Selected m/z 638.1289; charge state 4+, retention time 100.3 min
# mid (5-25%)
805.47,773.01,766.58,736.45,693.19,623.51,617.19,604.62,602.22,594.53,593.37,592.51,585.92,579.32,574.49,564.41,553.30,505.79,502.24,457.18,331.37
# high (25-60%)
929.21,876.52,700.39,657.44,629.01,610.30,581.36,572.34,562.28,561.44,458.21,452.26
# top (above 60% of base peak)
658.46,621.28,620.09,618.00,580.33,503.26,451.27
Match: [TMTpro]-LYQGINQLPNVIQALEK[TMTpro] (99%)
Molecular formula: C104[13C]14H195N25[15N]4O32 | Theoretical neutral mass: 2548.4874 Da | Error: -0.4 ppm | Intensity explained: 41% | Bonds covered: 7 of 16 | Organism: Homo sapiens | Measured neutral mass: 2548.486 Da | Residues whose order the peaks leave open: L1-G4, I5-L8, N10-V11, I12-A14
Fragment ions: 451.27 [y1], 452.26 [y1 iso1], 503.26 [y6²⁺], 580.33 [y2], 610.30 [y8²⁺], 618.00 [b8²⁺], 657.44 [b9-H2O²⁺], 658.46 [y9²⁺], 693.19 [y3], 766.58 [b4], 773.01 [b11²⁺], 929.21 [b14²⁺]

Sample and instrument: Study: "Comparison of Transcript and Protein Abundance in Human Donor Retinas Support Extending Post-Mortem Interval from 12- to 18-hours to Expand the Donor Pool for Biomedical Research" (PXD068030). Sampled organism(s): Homo sapiens. Sample conditions: material: retina (macular punch inferior to fovea); mixed in multiplex: post-mortem interval 12 h and 18 h, 7 donors; fraction: high pH fraction 34% acetonitrile. Digestion was done with trypsin. Acquired on Orbitrap Eclipse with CID. Fragments were measured at unit resolution, so match them within 0.5 m/z.